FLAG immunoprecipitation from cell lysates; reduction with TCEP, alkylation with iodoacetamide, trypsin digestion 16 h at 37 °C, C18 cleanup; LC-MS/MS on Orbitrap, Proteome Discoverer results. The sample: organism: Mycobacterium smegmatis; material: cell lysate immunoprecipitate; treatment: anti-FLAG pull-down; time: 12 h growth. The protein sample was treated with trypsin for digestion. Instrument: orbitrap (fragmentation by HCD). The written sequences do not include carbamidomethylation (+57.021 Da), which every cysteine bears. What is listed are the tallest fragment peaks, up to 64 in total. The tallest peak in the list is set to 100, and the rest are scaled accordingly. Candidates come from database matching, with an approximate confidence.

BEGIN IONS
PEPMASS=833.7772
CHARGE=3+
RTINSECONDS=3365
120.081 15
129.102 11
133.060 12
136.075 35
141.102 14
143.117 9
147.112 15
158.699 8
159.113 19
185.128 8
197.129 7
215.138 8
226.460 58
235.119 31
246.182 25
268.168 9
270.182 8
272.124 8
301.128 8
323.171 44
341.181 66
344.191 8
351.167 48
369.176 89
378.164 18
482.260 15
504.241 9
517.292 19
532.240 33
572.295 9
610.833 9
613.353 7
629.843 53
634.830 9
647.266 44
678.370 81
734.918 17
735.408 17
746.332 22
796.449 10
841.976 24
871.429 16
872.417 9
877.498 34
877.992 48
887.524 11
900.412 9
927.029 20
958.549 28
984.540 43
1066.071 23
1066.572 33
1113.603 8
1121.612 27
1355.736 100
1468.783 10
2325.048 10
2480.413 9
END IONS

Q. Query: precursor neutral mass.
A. 2498.310 Da, where the mass equals 3 times (m/z − 1.00728).

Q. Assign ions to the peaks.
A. y1 at 147.112, y2 at 246.182, y5 at 517.292, y9 at 887.524, y10 at 958.549, y11 at 1121.612, y12^2+ at 629.843, y13 at 1355.736, y13^2+ at 678.370, y14^2+ at 734.918, y16^2+ at 841.976, y17^2+ at 877.498, y18^2+ at 927.029, y19^2+ at 984.540, y20^2+ at 1066.071, b4 at 369.176, b5 at 532.240, b6 at 647.266, b7 at 746.332, y1-H2O at 129.102, b4-H2O at 351.167, b9-H2O at 900.412, a4 at 341.181, internal TL-H2O at 197.129, internal TL at 215.138, internal PH at 235.119, internal AAE at 272.124, internal HY at 301.128, internal VYD at 378.164, immonium Y at 136.075, y17^2+ isotope at 877.992, y20^2+ isotope at 1066.572

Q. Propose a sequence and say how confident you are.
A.
#1 [Gln->pyro-Glu]-QASVYDVATLLPHYAGTLVAAEVK 99%

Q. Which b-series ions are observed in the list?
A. b4, b5, b6 and b7.

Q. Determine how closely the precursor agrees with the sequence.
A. Theoretical m/z 833.7758; mass error +1.6 ppm.

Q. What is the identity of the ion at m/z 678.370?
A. The peak at m/z 678.370 is assigned to y13^2+, which represents the last 13 residues (PHYAGTLVAAEVK), charge 2+.